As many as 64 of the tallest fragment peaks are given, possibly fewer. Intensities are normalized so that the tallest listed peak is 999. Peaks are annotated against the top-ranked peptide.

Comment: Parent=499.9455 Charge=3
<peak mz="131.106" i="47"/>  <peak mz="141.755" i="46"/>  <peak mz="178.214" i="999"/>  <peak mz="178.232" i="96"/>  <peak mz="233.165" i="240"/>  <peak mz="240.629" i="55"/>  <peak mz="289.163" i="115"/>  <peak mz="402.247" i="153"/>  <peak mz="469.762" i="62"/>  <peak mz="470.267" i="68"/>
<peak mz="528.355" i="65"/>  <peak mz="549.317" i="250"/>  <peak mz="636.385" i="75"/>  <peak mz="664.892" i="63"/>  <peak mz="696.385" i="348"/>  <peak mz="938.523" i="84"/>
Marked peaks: 289.163 -> y2, 402.247 -> y3, 549.317 -> y4, 696.385 -> y5, 938.523 -> y6, 469.762 -> y6^2+, 233.165 -> a2, 470.267 -> y6^2+ isotope
Sequence: LFEGLK[+114.0429]FFLNR (confidence 0.99)
Modified residues: a diglycine remnant of ubiquitin on K6 | Calculated mass: 1496.8140 Da | Mass error: +0.5 ppm | Explained intensity: 48% | Bond coverage: 5 of 10 | Neutral mass: 1496.815 Da

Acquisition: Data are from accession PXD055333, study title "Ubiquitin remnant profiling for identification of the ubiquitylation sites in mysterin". The sample originates from Homo sapiens. Experimental condition: strain: HEK293T; material: cells; genotype: mysterin RING finger mutant (H4014N) overexpression; extract: K-ε-GG ubiquitin remnant peptide enrichment. Digestion protease: trypsin. Run on Orbitrap Fusion Lumos, fragmented with HCD.